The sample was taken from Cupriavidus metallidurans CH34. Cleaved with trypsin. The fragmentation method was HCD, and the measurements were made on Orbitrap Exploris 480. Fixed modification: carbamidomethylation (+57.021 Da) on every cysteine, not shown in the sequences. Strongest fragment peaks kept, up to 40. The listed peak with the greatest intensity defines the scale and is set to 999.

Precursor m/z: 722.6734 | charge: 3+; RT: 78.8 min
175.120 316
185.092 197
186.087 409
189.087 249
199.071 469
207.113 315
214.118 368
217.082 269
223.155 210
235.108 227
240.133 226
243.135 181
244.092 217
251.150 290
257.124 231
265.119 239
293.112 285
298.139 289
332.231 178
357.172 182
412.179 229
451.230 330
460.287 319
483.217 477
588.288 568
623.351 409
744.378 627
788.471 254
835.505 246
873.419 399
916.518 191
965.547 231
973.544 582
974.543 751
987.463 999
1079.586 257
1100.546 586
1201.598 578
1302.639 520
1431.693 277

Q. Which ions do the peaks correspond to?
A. y1 +R 175.120, y3 +FE 451.230, y4 +H 588.288, y6 +GV 744.378, y7 +E 873.419, y8 +N 987.463, y9 +L 1100.546, y10 +T 1201.598, y11 +T 1302.639, y12 +E 1431.693, b2 +ES 217.082, b2-18 199.071, b3-18 298.139, b4-18 412.179, b5-18 483.217, a2 189.087, int NA 186.087, int AY-28 207.113, int VN 214.118, int AY 235.108, int NE 244.092, int NAA 257.124, int YE-28 265.119, int YE 293.112

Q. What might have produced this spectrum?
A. ESVNAAYETTLNEGVHFER [confident]

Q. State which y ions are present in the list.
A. y1, y3, y4, y6, y7, y8, y9, y10, y11 and y12.